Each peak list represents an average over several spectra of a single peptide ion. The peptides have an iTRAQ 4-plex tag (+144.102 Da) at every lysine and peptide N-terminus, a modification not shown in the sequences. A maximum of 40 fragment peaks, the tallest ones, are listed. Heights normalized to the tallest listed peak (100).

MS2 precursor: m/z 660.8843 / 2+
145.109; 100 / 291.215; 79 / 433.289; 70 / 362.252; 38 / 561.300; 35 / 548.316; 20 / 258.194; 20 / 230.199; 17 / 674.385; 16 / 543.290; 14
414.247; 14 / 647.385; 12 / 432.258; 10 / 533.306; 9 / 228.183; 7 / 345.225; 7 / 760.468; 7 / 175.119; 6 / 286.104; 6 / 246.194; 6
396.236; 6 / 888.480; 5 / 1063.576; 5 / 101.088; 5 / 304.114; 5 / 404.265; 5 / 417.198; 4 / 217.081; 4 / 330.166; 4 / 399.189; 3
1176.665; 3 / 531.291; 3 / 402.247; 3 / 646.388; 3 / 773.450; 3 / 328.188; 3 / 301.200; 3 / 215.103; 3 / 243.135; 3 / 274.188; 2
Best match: LSSELVDAAK
Confidence: 99%
Theoretical neutral mass: 1319.7540 Da | Matched intensity: 93% | Protein's organism: Arabidopsis thaliana | Order not fixed by the main ion series: none
Peak annotations: y(1) +K = 291.215 | y(2) +A = 362.252 | y(3) +A = 433.289 | y(4) +D = 548.316 | y(5) +V = 647.385 | y(6) +L = 760.468 | y(9) +SSE = 1063.576 | b(1) +L = 258.194 | b(2) +S = 345.225 | b(3) +S = 432.258 | b(4) +E = 561.300 | b(5) +L = 674.385 | b(6) +V = 773.450 | b(7) +D = 888.480 | y(1)-NH3 = 274.188 | y(4)-NH3 = 531.291 | b(3)-H2O = 414.247 | b(4)-H2O = 543.290 | a(1) = 230.199 | a(3) = 404.265 | a(4) = 533.306 | a(5) = 646.388 | VD internal = 215.103 | SE internal = 217.081 | EL internal = 243.135 | SSE-H2O internal = 286.104 | SSE internal = 304.114 | LVD internal = 328.188 | SEL internal = 330.166 | SSEL internal = 417.198 | whole tag = 145.109

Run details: Sample from Arabidopsis thaliana. Acquired with HCD fragmentation.